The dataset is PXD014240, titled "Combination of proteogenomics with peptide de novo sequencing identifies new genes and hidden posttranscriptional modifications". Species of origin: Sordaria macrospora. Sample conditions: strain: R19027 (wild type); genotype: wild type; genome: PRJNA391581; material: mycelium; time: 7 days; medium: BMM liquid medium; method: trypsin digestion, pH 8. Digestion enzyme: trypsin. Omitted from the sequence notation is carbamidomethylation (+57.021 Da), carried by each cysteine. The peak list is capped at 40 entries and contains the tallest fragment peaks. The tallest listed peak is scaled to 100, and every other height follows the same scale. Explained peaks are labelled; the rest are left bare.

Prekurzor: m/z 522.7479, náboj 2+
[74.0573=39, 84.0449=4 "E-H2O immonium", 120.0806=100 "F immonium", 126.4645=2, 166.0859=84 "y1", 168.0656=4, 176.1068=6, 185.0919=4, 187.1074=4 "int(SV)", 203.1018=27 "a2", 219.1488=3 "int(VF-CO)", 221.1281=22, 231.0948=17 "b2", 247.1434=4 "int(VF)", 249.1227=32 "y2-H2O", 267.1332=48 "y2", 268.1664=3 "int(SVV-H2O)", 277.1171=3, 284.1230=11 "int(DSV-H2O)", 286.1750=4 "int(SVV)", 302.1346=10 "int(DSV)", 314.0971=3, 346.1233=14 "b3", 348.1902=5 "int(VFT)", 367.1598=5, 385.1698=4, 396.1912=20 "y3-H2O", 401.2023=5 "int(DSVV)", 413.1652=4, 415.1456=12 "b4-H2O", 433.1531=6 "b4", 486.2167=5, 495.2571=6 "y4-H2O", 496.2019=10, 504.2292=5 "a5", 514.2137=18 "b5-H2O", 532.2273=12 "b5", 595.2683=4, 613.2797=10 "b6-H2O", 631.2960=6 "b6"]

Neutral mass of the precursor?
By the relation M = (m/z − 1.00728) × 2, M is 1043.481 Da.

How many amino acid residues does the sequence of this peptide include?
A total of 9 residues.

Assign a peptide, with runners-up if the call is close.
1. TEDSVVFTF	99%

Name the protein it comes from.
Glutaminase A (SMACR_02525, A0A8S8ZQD4), residues 284 to 292.

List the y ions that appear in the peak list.
y1 and y2.